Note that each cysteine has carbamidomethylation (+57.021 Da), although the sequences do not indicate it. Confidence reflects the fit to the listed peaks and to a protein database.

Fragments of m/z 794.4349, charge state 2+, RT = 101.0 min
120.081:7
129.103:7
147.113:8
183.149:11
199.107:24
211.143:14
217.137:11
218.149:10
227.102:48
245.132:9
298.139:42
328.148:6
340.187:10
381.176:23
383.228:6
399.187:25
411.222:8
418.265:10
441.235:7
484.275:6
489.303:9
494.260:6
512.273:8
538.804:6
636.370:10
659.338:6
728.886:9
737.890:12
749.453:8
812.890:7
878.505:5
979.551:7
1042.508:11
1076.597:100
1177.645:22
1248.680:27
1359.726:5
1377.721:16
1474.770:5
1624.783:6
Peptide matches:
1) IPEATPTELFASLAK (99%)
Theoretical neutral mass: 1586.8556 Da; Precursor error: -0.2 ppm; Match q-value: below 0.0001; From protein: Alpha-1,4 glucan phosphorylase (IGS65_001035, A0AAX1K3M9); Species: Streptococcus mutans; Precursor neutral mass: 1586.855 Da; Order taken from the database: S12-L13
Interpreted peaks:
Imm-F: 120.081
y1-H2O: 129.103
y1: 147.113
a2: 183.149
TP internal: 199.107
b2: 211.143
y2: 218.149
PE internal: 227.102
PEA internal: 298.139
PTE internal: 328.148
b3: 340.187
a4: 383.228
PEAT internal: 399.187
b4: 411.222
y4: 418.265
PTEL internal: 441.235
a5: 484.275
y5: 489.303
b5-H2O: 494.260
b5: 512.273
y10++: 538.804
y6: 636.370
PTELFA internal: 659.338
y14-H2O++: 728.886
y14++: 737.890
y7: 749.453
y8: 878.505
y9: 979.551
y10: 1076.597
y11: 1177.645
y12: 1248.680
y13-H2O: 1359.726
y13: 1377.721
y14: 1474.770

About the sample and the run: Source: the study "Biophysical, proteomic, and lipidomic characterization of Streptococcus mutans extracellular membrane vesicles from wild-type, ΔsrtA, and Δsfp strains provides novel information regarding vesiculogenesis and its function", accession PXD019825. Organism(s): Streptococcus mutans serotype C. Experimental condition: material: cytoplasmic membrane; medium: Terleckyj defined medium; genotype: sfp deletion. Digestion enzyme: trypsin. Which instrument? Q Exactive HF.